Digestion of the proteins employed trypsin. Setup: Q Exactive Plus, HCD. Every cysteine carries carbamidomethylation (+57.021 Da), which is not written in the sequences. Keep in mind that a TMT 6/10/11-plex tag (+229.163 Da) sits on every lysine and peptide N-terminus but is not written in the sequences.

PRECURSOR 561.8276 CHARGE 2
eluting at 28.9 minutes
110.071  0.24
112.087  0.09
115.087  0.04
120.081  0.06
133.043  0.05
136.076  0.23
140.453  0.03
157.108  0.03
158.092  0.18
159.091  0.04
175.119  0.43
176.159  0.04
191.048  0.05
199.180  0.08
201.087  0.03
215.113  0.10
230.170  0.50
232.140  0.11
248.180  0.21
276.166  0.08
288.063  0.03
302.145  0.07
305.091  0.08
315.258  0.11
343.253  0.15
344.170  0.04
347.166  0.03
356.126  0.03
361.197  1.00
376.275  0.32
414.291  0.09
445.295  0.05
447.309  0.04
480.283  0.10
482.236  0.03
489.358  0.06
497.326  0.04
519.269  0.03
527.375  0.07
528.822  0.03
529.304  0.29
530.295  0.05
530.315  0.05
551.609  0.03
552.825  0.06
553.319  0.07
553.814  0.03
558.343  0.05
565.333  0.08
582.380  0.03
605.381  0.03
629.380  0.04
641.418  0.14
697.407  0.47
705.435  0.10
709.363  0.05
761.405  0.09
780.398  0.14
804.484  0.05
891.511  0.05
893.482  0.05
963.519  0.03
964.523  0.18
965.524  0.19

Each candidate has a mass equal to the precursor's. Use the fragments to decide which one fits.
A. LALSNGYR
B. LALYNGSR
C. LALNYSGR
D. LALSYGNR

Select C (LALNYSGR). b and y ions that find a matching peak: 6 for A, 7 for B, 11 for C and 6 for D.

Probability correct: 0.99
Assigned peaks: imm(R-NH3) 112.087 | imm(Y) 136.076 | y(1)-H2O 157.108 | y(1)-NH3 158.092 | y(1) 175.119 | y(2)-NH3 215.113 | intact tag 230.170 | y(2) 232.140 | y(3)-NH3 302.145 | a(1) 315.258 | b(1) 343.253 | b(2) 414.291 | y(4) 482.236 | b(3) 527.375 | p-H2O++ 552.825 | b(4) 641.418 | y(6) 709.363 | y(7) 780.398 | b(5) 804.484 | b(6) 891.511